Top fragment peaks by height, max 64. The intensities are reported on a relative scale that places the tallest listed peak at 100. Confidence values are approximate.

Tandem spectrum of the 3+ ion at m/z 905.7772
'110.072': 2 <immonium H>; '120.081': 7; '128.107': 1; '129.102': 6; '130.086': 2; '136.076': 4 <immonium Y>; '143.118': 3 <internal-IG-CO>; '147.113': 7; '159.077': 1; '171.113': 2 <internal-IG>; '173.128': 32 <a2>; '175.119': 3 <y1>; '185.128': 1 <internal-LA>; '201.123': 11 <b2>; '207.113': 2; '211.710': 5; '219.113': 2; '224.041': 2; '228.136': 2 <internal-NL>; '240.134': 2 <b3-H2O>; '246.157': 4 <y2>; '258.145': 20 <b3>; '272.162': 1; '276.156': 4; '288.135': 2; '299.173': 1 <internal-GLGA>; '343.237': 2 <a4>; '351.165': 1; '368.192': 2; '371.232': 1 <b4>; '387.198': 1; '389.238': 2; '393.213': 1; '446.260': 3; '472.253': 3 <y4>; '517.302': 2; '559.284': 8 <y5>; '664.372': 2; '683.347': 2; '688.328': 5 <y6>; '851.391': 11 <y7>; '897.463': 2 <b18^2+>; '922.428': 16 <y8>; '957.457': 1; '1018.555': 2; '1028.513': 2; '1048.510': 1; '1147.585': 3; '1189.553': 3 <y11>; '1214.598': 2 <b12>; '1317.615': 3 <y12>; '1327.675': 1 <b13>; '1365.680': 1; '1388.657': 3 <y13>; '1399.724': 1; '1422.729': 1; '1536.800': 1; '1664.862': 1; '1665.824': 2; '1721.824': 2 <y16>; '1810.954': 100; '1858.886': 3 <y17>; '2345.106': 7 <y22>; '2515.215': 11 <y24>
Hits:
* SIGLGAMNLHGYLAQN(-17.03)GIAYESPEAR - 65%
* SIGLGAMNLHGYLAQ(-17.03)NGIAYESPEAR - 5%
* something unlisted - 30%
Too few site-determining ions to place the modification firmly.

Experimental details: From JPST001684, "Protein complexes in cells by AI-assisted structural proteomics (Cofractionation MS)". Source species: Bacillus subtilis subsp. subtilis str. 168. Experimental condition: strain: 168. Digestion was done with trypsin. Data acquired on Q Exactive.